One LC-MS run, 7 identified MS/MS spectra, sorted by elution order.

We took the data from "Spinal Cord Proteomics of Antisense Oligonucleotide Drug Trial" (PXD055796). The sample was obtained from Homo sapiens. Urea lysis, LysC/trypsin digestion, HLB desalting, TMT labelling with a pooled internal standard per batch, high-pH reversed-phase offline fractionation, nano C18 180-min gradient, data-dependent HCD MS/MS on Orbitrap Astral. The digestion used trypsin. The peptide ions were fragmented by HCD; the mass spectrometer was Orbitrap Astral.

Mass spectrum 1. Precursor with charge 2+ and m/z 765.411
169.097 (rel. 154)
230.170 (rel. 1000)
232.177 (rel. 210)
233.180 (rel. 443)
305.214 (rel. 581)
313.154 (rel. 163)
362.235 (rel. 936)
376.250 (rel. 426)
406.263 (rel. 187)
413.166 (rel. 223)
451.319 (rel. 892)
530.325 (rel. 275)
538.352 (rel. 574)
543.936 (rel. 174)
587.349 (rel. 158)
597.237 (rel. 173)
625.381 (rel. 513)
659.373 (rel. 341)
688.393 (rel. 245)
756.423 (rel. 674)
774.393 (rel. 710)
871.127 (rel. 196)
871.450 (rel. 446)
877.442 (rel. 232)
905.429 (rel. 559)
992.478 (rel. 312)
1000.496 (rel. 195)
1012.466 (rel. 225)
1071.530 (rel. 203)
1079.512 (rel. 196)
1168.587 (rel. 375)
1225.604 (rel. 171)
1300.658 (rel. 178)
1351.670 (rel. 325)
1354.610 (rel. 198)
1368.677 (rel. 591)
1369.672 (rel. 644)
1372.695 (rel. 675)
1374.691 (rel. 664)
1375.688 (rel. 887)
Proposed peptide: [TMTpro]-GPAEDMSSK[TMTpro]
Posterior probability: 99%
Mods: a TMTpro tag on the N-terminus and a TMTpro tag on K9; Share of listed intensity explained: 51%; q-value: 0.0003
Labelled peaks:
169.097 (rel. 154) int PA
230.170 (rel. 1000) ?
232.177 (rel. 210) ?
233.180 (rel. 443) ?
305.214 (rel. 581) tag ion
313.154 (rel. 163) ?
362.235 (rel. 936) b(1)
376.250 (rel. 426) ?
406.263 (rel. 187) ?
413.166 (rel. 223) int PAED
451.319 (rel. 892) y(1)
530.325 (rel. 275) b(3)
538.352 (rel. 574) y(2)
543.936 (rel. 174) ?
587.349 (rel. 158) ?
597.237 (rel. 173) ?
625.381 (rel. 513) y(3)
659.373 (rel. 341) b(4)
688.393 (rel. 245) ?
756.423 (rel. 674) y(4)
774.393 (rel. 710) b(5)
871.127 (rel. 196) ?
871.450 (rel. 446) y(5)
877.442 (rel. 232) a(6)
905.429 (rel. 559) b(6)
992.478 (rel. 312) b(7)
1000.496 (rel. 195) y(6)
1012.466 (rel. 225) ?
1071.530 (rel. 203) y(7)
1079.512 (rel. 196) b(8)
1168.587 (rel. 375) y(8)
1225.604 (rel. 171) ?
1300.658 (rel. 178) ?
1351.670 (rel. 325) ?
1354.610 (rel. 198) ?
1368.677 (rel. 591) ?
1369.672 (rel. 644) ?
1372.695 (rel. 675) ?
1374.691 (rel. 664) ?
1375.688 (rel. 887) ?

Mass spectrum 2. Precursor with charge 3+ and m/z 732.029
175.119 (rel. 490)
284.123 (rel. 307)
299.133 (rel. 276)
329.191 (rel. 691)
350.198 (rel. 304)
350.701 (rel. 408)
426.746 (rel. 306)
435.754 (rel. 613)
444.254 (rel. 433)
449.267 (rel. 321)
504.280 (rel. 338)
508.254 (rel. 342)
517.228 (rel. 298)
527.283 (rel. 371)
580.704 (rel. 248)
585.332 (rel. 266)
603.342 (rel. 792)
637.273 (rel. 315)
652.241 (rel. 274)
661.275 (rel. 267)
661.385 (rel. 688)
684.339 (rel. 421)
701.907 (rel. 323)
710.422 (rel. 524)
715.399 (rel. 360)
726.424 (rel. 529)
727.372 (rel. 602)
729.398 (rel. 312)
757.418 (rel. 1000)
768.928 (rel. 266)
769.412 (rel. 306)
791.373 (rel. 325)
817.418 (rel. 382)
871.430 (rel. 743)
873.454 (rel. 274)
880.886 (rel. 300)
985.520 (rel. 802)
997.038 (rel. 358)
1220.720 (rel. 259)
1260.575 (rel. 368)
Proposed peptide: [TMTpro]-SGPGPGLGSGSTSGPADSVM[Oxidation]R
Posterior probability: 90%
Mods: a TMTpro tag on the N-terminus and oxidation on M20; Share of listed intensity explained: 36%; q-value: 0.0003
Labelled peaks:
175.119 (rel. 490) y(1)
284.123 (rel. 307) int PAD
299.133 (rel. 276) ?
329.191 (rel. 691) ?
350.198 (rel. 304) ?
350.701 (rel. 408) ?
426.746 (rel. 306) ?
435.754 (rel. 613) ?
444.254 (rel. 433) y(4)-CH4SO
449.267 (rel. 321) b(2)
504.280 (rel. 338) ?
508.254 (rel. 342) y(4)
517.228 (rel. 298) ?
527.283 (rel. 371) ?
580.704 (rel. 248) ?
585.332 (rel. 266) b(4)-H2O
603.342 (rel. 792) b(4)
637.273 (rel. 315) ?
652.241 (rel. 274) ?
661.275 (rel. 267) ?
661.385 (rel. 688) ?
684.339 (rel. 421) ?
701.907 (rel. 323) ?
710.422 (rel. 524) ?
715.399 (rel. 360) ?
726.424 (rel. 529) ?
727.372 (rel. 602) y(7)-CH4SO
729.398 (rel. 312) ?
757.418 (rel. 1000) b(6)
768.928 (rel. 266) ?
769.412 (rel. 306) ?
791.373 (rel. 325) y(7)
817.418 (rel. 382) ?
871.430 (rel. 743) y(9)-CH4SO
873.454 (rel. 274) ?
880.886 (rel. 300) ?
985.520 (rel. 802) ?
997.038 (rel. 358) ?
1220.720 (rel. 259) ?
1260.575 (rel. 368) y(14)-CH4SO

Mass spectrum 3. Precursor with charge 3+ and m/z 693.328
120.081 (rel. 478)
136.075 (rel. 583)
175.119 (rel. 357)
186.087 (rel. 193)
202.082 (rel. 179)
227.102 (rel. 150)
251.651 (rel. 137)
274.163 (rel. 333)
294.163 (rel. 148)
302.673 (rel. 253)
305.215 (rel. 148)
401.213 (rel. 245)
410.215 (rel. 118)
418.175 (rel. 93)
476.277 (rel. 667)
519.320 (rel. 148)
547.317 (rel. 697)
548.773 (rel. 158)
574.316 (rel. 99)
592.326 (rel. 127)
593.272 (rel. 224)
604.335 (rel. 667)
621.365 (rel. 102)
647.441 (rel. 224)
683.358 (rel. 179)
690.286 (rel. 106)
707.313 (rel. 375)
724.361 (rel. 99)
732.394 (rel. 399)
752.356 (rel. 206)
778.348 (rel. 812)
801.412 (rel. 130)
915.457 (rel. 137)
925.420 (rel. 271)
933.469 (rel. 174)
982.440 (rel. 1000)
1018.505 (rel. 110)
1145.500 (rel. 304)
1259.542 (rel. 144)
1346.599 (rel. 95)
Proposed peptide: [TMTpro]-GNAGQSNYGFANSAMER
Posterior probability: 99%
Mods: a TMTpro tag on the N-terminus; Share of listed intensity explained: 75%; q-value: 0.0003
Labelled peaks:
120.081 (rel. 478) F immonium
136.075 (rel. 583) Y immonium
175.119 (rel. 357) y(1)
186.087 (rel. 193) int NA
202.082 (rel. 179) int SN
227.102 (rel. 150) ?
251.651 (rel. 137) ?
274.163 (rel. 333) ?
294.163 (rel. 148) ?
302.673 (rel. 253) ?
305.215 (rel. 148) tag ion
401.213 (rel. 245) ?
410.215 (rel. 118) ?
418.175 (rel. 93) y(3)-NH3
476.277 (rel. 667) b(2)
519.320 (rel. 148) a(3)
547.317 (rel. 697) b(3)
548.773 (rel. 158) ?
574.316 (rel. 99) ?
592.326 (rel. 127) ?
593.272 (rel. 224) y(5)
604.335 (rel. 667) b(4)
621.365 (rel. 102) ?
647.441 (rel. 224) ?
683.358 (rel. 179) ?
690.286 (rel. 106) y(6)-NH3
707.313 (rel. 375) y(6)
724.361 (rel. 99) ?
732.394 (rel. 399) b(5)
752.356 (rel. 206) ?
778.348 (rel. 812) y(7)
801.412 (rel. 130) b(6)-H2O
915.457 (rel. 137) b(7)-H2O
925.420 (rel. 271) y(8)
933.469 (rel. 174) b(7)
982.440 (rel. 1000) y(9)
1018.505 (rel. 110) ?
1145.500 (rel. 304) y(10)
1259.542 (rel. 144) y(11)
1346.599 (rel. 95) ?

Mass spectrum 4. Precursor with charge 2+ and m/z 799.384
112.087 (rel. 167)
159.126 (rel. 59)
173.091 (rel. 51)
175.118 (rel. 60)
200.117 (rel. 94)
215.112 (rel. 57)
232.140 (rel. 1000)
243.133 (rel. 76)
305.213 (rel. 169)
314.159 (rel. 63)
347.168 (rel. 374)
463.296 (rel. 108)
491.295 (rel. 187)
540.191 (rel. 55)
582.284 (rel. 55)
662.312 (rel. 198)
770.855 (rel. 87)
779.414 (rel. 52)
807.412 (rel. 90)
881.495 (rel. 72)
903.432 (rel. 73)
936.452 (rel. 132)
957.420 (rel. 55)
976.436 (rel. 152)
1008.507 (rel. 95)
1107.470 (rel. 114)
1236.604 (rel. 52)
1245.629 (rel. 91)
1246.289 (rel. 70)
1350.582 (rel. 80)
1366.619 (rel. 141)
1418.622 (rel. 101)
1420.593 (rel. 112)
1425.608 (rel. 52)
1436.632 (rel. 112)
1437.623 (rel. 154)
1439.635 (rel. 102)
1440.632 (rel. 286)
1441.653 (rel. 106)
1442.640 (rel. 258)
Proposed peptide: [TMTpro]-WMGGAELSDDGR
Posterior probability: 99%
Mods: a TMTpro tag on the N-terminus; Share of listed intensity explained: 57%; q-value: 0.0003
Labelled peaks:
112.087 (rel. 167) R-NH3 immonium
159.126 (rel. 59) ?
173.091 (rel. 51) ?
175.118 (rel. 60) y(1)
200.117 (rel. 94) ?
215.112 (rel. 57) y(2)-NH3
232.140 (rel. 1000) y(2)
243.133 (rel. 76) int EL
305.213 (rel. 169) tag ion
314.159 (rel. 63) ?
347.168 (rel. 374) y(3)
463.296 (rel. 108) a(1)
491.295 (rel. 187) b(1)
540.191 (rel. 55) ?
582.284 (rel. 55) ?
662.312 (rel. 198) y(6)
770.855 (rel. 87) ?
779.414 (rel. 52) a(5)
807.412 (rel. 90) b(5)
881.495 (rel. 72) ?
903.432 (rel. 73) ?
936.452 (rel. 132) b(6)
957.420 (rel. 55) ?
976.436 (rel. 152) y(10)
1008.507 (rel. 95) ?
1107.470 (rel. 114) y(11)
1236.604 (rel. 52) ?
1245.629 (rel. 91) ?
1246.289 (rel. 70) ?
1350.582 (rel. 80) ?
1366.619 (rel. 141) b(10)
1418.622 (rel. 101) ?
1420.593 (rel. 112) ?
1425.608 (rel. 52) ?
1436.632 (rel. 112) ?
1437.623 (rel. 154) ?
1439.635 (rel. 102) ?
1440.632 (rel. 286) ?
1441.653 (rel. 106) ?
1442.640 (rel. 258) ?

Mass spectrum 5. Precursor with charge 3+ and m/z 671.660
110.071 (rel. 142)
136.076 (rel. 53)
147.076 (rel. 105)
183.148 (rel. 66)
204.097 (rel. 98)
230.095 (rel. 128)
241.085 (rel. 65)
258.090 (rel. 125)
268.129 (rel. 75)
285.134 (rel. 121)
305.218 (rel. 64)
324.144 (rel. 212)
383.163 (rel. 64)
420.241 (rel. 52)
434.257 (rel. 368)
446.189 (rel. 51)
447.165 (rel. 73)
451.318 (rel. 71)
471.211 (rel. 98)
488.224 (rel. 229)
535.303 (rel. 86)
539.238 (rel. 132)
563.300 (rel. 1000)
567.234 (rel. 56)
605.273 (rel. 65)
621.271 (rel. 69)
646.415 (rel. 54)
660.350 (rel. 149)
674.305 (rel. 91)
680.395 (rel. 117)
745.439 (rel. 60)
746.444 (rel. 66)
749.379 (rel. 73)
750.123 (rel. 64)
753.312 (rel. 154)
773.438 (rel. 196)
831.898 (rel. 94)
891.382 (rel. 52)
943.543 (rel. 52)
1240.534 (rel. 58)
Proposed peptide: [TMTpro]-EEPIPC[Carbamidomethyl]TAHWHFGQ
Posterior probability: 99%
Mods: a TMTpro tag on the N-terminus and carbamidomethylation on C6; Share of listed intensity explained: 72%; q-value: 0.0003
Labelled peaks:
110.071 (rel. 142) H immonium
136.076 (rel. 53) ?
147.076 (rel. 105) y(1)
183.148 (rel. 66) ?
204.097 (rel. 98) y(2)
230.095 (rel. 128) int PC[Carbamidomethyl]-CO
241.085 (rel. 65) ?
258.090 (rel. 125) int PC[Carbamidomethyl]
268.129 (rel. 75) ?
285.134 (rel. 121) int HF
305.218 (rel. 64) ?
324.144 (rel. 212) int HW
383.163 (rel. 64) ?
420.241 (rel. 52) ?
434.257 (rel. 368) b(1)
446.189 (rel. 51) ?
447.165 (rel. 73) ?
451.318 (rel. 71) ?
471.211 (rel. 98) int WHF
488.224 (rel. 229) y(4)
535.303 (rel. 86) a(2)
539.238 (rel. 132) ?
563.300 (rel. 1000) b(2)
567.234 (rel. 56) int PC[Carbamidomethyl]TAH
605.273 (rel. 65) ?
621.271 (rel. 69) ?
646.415 (rel. 54) ?
660.350 (rel. 149) b(3)
674.305 (rel. 91) y(5)
680.395 (rel. 117) ?
745.439 (rel. 60) a(4)
746.444 (rel. 66) ?
749.379 (rel. 73) ?
750.123 (rel. 64) ?
753.312 (rel. 154) int PC[Carbamidomethyl]TAHW
773.438 (rel. 196) b(4)
831.898 (rel. 94) b(11) 2+
891.382 (rel. 52) ?
943.543 (rel. 52) ?
1240.534 (rel. 58) y(10)

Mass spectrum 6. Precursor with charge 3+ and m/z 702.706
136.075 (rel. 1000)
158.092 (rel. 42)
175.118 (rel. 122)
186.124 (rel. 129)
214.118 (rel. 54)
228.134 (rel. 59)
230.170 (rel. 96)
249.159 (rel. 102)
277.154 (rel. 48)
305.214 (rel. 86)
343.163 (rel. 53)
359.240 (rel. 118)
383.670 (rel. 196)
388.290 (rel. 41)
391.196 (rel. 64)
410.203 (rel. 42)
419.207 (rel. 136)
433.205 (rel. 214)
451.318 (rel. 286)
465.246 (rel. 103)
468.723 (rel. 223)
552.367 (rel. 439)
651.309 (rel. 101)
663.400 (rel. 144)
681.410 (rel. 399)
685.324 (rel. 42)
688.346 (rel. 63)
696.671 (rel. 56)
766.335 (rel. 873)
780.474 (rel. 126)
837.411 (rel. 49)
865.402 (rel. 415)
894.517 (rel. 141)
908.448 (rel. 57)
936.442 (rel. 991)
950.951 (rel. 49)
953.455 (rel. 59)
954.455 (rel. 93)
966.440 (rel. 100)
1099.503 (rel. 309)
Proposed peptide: [TMTpro]-C[Carbamidomethyl]ADDVAYINVETK[TMTpro]
Posterior probability: 99%
Mods: a TMTpro tag on the N-terminus, carbamidomethylation on C1 and a TMTpro tag on K13; Share of listed intensity explained: 78%; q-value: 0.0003
Labelled peaks:
136.075 (rel. 1000) Y immonium
158.092 (rel. 42) ?
175.118 (rel. 122) ?
186.124 (rel. 129) int NV-CO
214.118 (rel. 54) int NV
228.134 (rel. 59) int IN
230.170 (rel. 96) ?
249.159 (rel. 102) int YI-CO
277.154 (rel. 48) int YI
305.214 (rel. 86) tag ion
343.163 (rel. 53) int NVE
359.240 (rel. 118) ?
383.670 (rel. 196) ?
388.290 (rel. 41) ?
391.196 (rel. 64) int YIN
410.203 (rel. 42) ?
419.207 (rel. 136) ?
433.205 (rel. 214) ?
451.318 (rel. 286) y(1)
465.246 (rel. 103) b(1)
468.723 (rel. 223) ?
552.367 (rel. 439) y(2)
651.309 (rel. 101) b(3)
663.400 (rel. 144) y(3)-H2O
681.410 (rel. 399) y(3)
685.324 (rel. 42) ?
688.346 (rel. 63) ?
696.671 (rel. 56) ?
766.335 (rel. 873) b(4)
780.474 (rel. 126) y(4)
837.411 (rel. 49) a(5)
865.402 (rel. 415) b(5)
894.517 (rel. 141) y(5)
908.448 (rel. 57) a(6)
936.442 (rel. 991) b(6)
950.951 (rel. 49) ?
953.455 (rel. 59) ?
954.455 (rel. 93) ?
966.440 (rel. 100) ?
1099.503 (rel. 309) b(7)

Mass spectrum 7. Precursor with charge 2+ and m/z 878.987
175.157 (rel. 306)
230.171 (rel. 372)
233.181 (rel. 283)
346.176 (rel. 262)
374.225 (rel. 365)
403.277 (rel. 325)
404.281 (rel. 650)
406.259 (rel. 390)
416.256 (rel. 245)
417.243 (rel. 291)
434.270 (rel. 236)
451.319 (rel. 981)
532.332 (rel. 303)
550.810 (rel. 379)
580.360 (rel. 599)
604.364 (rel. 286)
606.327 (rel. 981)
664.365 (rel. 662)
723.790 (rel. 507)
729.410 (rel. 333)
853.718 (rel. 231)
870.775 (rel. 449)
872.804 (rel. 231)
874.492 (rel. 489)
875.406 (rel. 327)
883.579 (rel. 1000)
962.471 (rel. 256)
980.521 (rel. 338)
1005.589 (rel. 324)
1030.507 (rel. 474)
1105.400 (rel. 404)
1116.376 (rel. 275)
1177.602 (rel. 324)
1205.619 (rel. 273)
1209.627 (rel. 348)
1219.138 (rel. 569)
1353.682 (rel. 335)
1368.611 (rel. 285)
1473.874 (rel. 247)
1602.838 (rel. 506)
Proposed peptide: [TMTpro]-VMEIVDADEK[TMTpro]
Posterior probability: 99%
Mods: a TMTpro tag on the N-terminus and a TMTpro tag on K10; Share of listed intensity explained: 25%; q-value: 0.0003
Labelled peaks:
175.157 (rel. 306) ?
230.171 (rel. 372) ?
233.181 (rel. 283) ?
346.176 (rel. 262) ?
374.225 (rel. 365) ?
403.277 (rel. 325) ?
404.281 (rel. 650) b(1)
406.259 (rel. 390) ?
416.256 (rel. 245) ?
417.243 (rel. 291) ?
434.270 (rel. 236) ?
451.319 (rel. 981) y(1)
532.332 (rel. 303) ?
550.810 (rel. 379) ?
580.360 (rel. 599) y(2)
604.364 (rel. 286) ?
606.327 (rel. 981) ?
664.365 (rel. 662) b(3)
723.790 (rel. 507) ?
729.410 (rel. 333) ?
853.718 (rel. 231) ?
870.775 (rel. 449) ?
872.804 (rel. 231) ?
874.492 (rel. 489) ?
875.406 (rel. 327) ?
883.579 (rel. 1000) ?
962.471 (rel. 256) ?
980.521 (rel. 338) y(6)
1005.589 (rel. 324) ?
1030.507 (rel. 474) ?
1105.400 (rel. 404) ?
1116.376 (rel. 275) ?
1177.602 (rel. 324) b(8)
1205.619 (rel. 273) y(8)-NH3
1209.627 (rel. 348) ?
1219.138 (rel. 569) ?
1353.682 (rel. 335) y(9)
1368.611 (rel. 285) ?
1473.874 (rel. 247) ?
1602.838 (rel. 506) ?